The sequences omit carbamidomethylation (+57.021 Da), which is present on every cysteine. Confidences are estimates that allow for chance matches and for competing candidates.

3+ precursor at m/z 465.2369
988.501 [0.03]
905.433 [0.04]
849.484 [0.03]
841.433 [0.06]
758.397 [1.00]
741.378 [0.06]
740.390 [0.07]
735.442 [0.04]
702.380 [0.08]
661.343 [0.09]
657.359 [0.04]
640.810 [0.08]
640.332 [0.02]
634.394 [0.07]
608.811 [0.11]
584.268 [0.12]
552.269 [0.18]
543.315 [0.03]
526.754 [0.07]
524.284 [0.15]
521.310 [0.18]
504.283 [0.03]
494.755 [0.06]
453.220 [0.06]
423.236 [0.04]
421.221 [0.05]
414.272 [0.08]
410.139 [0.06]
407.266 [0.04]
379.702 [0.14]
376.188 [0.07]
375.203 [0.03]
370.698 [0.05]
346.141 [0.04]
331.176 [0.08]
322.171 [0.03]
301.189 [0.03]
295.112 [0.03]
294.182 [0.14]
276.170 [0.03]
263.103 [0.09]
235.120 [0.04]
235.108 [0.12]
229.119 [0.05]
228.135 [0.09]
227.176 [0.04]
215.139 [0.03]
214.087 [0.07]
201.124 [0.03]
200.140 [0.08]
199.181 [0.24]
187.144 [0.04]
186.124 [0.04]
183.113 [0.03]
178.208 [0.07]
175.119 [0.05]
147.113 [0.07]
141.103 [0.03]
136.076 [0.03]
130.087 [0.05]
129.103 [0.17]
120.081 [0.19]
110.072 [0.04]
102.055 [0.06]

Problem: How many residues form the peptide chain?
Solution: The peptide has 11 residues.

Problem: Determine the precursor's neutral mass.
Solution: 1392.689 Da, calculated as (m/z − 1.00728) × 3.

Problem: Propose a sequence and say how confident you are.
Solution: ILDFM[Oxidation]PHTFTR
Assignment confidence: firm, 99%
Other candidates: none

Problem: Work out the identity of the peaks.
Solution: 175.119 = y1 | 276.170 = y2 | 423.236 = y3 | 524.284 = y4 | 661.343 = y5 | 331.176 = y5(2+) | 758.397 = y6 | 379.702 = y6(2+) | 905.433 = y7 | 453.220 = y7(2+) | 526.754 = y8(2+) | 584.268 = y9(2+) | 640.810 = y10(2+) | 227.176 = b2 | 322.171 = y5-H2O(2+) | 740.390 = y6-H2O | 370.698 = y6-H2O(2+) | 841.433 = y7-CH4SO | 421.221 = y7-CH4SO(2+) | 988.501 = y8-CH4SO | 494.755 = y8-CH4SO(2+) | 552.269 = y9-CH4SO(2+) | 608.811 = y10-CH4SO(2+) | 199.181 = a2 | 201.124 = internal-LD-CO | 229.119 = internal-LD | 235.108 = internal-DF-CO | 235.120 = internal-PH | 263.103 = internal-DF | 295.112 = internal-FM[Oxidation] | 376.188 = internal-LDF | 410.139 = internal-DFM[Oxidation] | 110.072 = imm(H) | 120.081 = imm(F)

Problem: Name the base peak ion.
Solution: m/z 758.397 represents y6, namely the last 6 residues (PHTFTR), charge 1+.

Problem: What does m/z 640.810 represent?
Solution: The m/z 640.810 peak is y10(2+), meaning the last 10 residues (LDFMPHTFTR), charge 2+.